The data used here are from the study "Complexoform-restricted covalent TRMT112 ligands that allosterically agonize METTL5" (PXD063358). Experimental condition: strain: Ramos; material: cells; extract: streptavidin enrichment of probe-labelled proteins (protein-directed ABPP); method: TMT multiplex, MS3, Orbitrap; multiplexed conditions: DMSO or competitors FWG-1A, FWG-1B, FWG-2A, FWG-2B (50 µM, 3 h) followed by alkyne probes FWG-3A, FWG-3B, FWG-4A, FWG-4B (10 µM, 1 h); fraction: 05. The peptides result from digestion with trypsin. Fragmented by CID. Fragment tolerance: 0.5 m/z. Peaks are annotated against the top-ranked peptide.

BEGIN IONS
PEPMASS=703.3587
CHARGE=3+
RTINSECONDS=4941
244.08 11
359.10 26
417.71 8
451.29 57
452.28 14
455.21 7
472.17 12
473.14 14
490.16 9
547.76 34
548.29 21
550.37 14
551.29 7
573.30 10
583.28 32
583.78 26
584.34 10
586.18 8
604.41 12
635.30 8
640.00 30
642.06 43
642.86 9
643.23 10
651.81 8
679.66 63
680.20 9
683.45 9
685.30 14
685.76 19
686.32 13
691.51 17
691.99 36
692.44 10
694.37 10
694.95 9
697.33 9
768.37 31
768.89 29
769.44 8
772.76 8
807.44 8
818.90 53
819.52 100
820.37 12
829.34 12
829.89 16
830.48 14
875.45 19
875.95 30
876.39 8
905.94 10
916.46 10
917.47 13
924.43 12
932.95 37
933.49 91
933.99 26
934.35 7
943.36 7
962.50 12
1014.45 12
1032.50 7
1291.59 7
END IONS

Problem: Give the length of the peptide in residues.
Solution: Its length is 15 residues.

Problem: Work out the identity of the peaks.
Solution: 451.29 y1 +K[TMTpro]; 550.37 y2 +V; 417.71 y4^2 +HF; 547.76 y6^2 +ME; 583.28 y7^2 +A; 640.00 y8^2 +I; 768.37 y10^2 +QE; 818.90 y11^2 +T; 875.95 y12^2 +L; 933.49 y13^2 +D; 244.08 b2 +DQ; 359.10 b3 +D; 472.17 b4 +L; 830.48 b7 +TQE; 943.36 b8 +I; 1014.45 b9 +A; 829.34 b14^2; 455.21 b4-17; 573.30 b5 or b10^2; 452.28 y1 isotope; 551.29 y2 isotope

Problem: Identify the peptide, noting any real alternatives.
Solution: {"DQDLTQEIAMEHFVK[TMTpro]": "high, 99%"}

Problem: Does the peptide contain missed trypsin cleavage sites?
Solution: Count: 0.

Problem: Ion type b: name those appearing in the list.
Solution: b2, b3, b4, b7, b8, b9 and b14.